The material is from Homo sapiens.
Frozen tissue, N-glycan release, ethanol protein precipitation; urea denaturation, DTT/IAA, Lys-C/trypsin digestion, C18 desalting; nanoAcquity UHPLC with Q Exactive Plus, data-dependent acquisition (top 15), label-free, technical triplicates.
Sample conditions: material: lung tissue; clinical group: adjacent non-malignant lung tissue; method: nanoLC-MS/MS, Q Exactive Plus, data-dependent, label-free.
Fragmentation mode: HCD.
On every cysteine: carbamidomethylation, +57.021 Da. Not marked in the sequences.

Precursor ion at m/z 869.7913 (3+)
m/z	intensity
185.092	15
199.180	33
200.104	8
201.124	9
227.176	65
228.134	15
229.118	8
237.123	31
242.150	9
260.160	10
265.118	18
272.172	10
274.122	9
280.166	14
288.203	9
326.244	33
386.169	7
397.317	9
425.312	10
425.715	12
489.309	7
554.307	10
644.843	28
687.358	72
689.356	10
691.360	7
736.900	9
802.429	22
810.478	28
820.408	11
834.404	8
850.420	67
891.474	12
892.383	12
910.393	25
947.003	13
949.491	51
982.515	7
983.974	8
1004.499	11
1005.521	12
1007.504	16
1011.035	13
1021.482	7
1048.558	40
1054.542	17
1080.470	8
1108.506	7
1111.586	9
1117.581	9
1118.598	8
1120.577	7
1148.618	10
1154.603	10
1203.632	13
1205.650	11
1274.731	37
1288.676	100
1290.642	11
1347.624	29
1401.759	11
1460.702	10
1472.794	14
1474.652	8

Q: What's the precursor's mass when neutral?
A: Using (m/z − 1.00728) × 3, the mass is 2606.352 Da.

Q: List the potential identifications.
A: TTPSLSGAGSYLALPALTNTHHELR
Confidence in the match: 0.99

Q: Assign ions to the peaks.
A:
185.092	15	b2-H2O+
199.180	33	unknown
200.104	8	unknown
201.124	9	unknown
227.176	65	unknown
228.134	15	unknown
229.118	8	unknown
237.123	31	unknown
242.150	9	unknown
260.160	10	unknown
265.118	18	unknown
272.172	10	unknown
274.122	9	unknown
280.166	14	unknown
288.203	9	y2+
326.244	33	unknown
386.169	7	unknown
397.317	9	unknown
425.312	10	unknown
425.715	12	unknown
489.309	7	unknown
554.307	10	y4+
644.843	28	y11++
687.358	72	unknown
689.356	10	unknown
691.360	7	y5+
736.900	9	y13++
802.429	22	y23+++
810.478	28	unknown
820.408	11	unknown
834.404	8	unknown
850.420	67	unknown
891.474	12	unknown
892.383	12	unknown
910.393	25	unknown
947.003	13	y17++
949.491	51	unknown
982.515	7	y18++
983.974	8	unknown
1004.499	11	unknown
1005.521	12	unknown
1007.504	16	y8+
1011.035	13	y19++
1021.482	7	unknown
1048.558	40	unknown
1054.542	17	y20++
1080.470	8	unknown
1108.506	7	unknown
1111.586	9	unknown
1117.581	9	unknown
1118.598	8	unknown
1120.577	7	y9+
1148.618	10	unknown
1154.603	10	y22++
1203.632	13	unknown
1205.650	11	unknown
1274.731	37	unknown
1288.676	100	y11+
1290.642	11	unknown
1347.624	29	unknown
1401.759	11	y12+
1460.702	10	unknown
1472.794	14	y13+
1474.652	8	unknown